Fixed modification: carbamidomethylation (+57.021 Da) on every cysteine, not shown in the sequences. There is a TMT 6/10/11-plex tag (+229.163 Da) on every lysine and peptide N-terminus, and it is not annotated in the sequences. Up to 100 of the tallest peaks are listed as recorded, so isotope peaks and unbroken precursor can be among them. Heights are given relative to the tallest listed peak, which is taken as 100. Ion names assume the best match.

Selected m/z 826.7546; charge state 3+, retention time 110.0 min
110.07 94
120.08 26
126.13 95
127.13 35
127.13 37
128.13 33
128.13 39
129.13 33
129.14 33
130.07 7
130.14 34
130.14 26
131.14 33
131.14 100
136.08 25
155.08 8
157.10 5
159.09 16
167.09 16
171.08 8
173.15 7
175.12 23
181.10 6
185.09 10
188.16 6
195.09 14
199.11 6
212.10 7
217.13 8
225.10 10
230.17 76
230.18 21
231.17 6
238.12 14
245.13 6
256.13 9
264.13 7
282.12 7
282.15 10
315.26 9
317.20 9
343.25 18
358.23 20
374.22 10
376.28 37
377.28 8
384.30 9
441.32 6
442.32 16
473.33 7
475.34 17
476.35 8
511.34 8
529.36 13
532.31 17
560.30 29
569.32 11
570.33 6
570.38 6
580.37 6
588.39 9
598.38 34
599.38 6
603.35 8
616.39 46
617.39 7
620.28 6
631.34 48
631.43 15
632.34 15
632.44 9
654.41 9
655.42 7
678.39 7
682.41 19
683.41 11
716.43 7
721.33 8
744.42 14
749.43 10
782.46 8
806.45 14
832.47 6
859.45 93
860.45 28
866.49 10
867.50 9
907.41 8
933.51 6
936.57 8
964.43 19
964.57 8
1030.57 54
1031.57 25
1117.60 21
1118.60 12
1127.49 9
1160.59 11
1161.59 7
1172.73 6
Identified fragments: 175.12 y1, 678.39 y5, 749.43 y6, 317.20 b1, 374.22 b2, 560.30 b3, 631.34 b4, 744.42 b5, 859.45 b6, 1160.59 b9, 832.47 y7-CH4SO, 933.51 y8-CH4SO, 1030.57 y9-CH4SO, 1117.60 y10-CH4SO, 532.31 a3, 603.35 a4, 716.43 a5, 282.12 int. GHS, 110.07 imm H, 120.08 imm F, 136.08 imm Y, 159.09 imm W, 230.17 intact tag, 126.13 reporter, 127.13 reporter, 127.13 reporter, 128.13 reporter, 128.13 reporter, 129.13 reporter, 129.14 reporter, 130.14 reporter, 130.14 reporter, 131.14 reporter, 131.14 reporter, 231.17 intact tag M+1, 632.34 b4 M+1, 860.45 b6 M+1, 1031.57 y9-CH4SO M+1, 1118.60 y10-CH4SO M+1, 1161.59 b9 M+1
Possible peptides:
1. SGWAIDPFGHSPTM[Oxidation]AYLLNR (confident)
Modified residues: oxidation on M14; Formula: C110[13C]4H169N28[15N]O31S; Mass error: +2.2 ppm; Intensity explained: 64%; Bonds covered: 10 of 19; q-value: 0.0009; Source protein: Alpha-mannosidase 2 (MAN2A1, Q16706); Location: 284-303; Organism: Homo sapiens; Neutral mass: 2477.242 Da

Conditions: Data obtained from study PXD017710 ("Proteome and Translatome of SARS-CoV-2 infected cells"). Species of origin: Homo sapiens. Conditions of this sample: run type: fraction series; material: cells; fraction: 7. Proteins were proteolysed with trypsin. The fragmentation method was HCD, and the measurements were made on Q Exactive HF.